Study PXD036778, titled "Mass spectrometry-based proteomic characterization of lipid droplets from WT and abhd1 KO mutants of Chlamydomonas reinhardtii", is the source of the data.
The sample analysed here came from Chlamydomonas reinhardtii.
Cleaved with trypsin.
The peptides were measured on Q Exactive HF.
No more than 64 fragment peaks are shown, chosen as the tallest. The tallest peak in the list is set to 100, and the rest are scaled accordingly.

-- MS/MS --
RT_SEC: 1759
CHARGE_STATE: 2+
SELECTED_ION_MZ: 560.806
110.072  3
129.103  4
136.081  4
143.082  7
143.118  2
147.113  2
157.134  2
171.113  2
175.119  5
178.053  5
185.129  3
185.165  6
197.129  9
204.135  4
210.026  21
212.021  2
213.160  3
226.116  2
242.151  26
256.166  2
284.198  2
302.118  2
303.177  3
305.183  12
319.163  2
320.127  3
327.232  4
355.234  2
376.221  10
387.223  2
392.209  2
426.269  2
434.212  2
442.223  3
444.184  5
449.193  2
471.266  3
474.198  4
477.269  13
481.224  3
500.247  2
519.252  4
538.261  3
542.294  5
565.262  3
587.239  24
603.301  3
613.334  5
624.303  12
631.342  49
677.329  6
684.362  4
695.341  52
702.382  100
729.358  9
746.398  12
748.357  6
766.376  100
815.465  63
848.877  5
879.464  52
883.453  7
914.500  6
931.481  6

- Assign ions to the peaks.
  147.113  y1
204.135  y2
305.183  y3
376.221  y4
477.269  y5
624.303  y6
695.341  y7
766.376  y8
879.464  y9
143.082  b2
242.151  b3
355.234  b4
426.269  b5
129.103  y1-18
631.342  y7-64
677.329  y7-18
702.382  y8-64
815.465  y9-64
143.118  int AV-28
157.134  int LA-28
171.113  int AV
185.129  int LA
185.165  int VL-28
213.160  int VL
256.166  int LAA
284.198  int AVL
302.118  int AM(ox)T-18
320.127  int AM(ox)T

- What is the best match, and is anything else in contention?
  AAVLAAM(ox)TATGK (0.99)

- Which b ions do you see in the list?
  b2, b3, b4 and b5.